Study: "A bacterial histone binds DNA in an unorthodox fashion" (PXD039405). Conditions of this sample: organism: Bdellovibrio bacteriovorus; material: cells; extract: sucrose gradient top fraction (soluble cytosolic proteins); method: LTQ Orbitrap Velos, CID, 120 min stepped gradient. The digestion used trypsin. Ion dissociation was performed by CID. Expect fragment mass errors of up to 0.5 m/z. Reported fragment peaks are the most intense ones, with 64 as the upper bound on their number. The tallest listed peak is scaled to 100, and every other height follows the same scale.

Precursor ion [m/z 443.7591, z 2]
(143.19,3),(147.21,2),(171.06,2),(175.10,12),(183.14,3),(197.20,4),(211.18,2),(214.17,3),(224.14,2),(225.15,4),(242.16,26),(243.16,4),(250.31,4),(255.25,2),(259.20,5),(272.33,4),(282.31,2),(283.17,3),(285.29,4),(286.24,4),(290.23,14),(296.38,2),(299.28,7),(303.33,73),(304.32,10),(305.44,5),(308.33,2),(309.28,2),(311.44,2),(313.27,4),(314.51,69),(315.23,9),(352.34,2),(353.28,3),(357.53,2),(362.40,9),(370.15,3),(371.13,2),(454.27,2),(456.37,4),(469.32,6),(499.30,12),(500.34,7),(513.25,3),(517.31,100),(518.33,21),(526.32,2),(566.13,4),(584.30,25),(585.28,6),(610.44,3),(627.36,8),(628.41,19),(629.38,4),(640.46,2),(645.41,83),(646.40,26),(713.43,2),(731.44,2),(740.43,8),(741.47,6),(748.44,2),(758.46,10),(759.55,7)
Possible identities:
  AGIQVDRK: strong
Elemental formula: C37H67N13O12
Precursor error: +0.5 ppm
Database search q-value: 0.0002
Source protein: Large ribosomal subunit protein bL20 (rplT, Q6MMK3)
Protein positions: 86-93
Neutral mass: 885.504 Da
Order not shown by the fragments: A1-G2
Fragment ions: 147.21 [y1] | 214.17 [a3] | 224.14 [b3-H2O] | 242.16 [b3] | 259.20 [y4^2] | 285.29 [y2-H2O] | 303.33 [y2] | 353.28 [b4-NH3] | 370.15 [b4] | 469.32 [b5] | 499.30 [y4-H2O] | 517.31 [y4] | 518.33 [y4+i] | 584.30 [b6] | 585.28 [b6+i] | 627.36 [y5-H2O] | 628.41 [y5-NH3] | 629.38 [y5-NH3+i] | 645.41 [y5] | 646.40 [y5+i] | 740.43 [b7] | 758.46 [y6]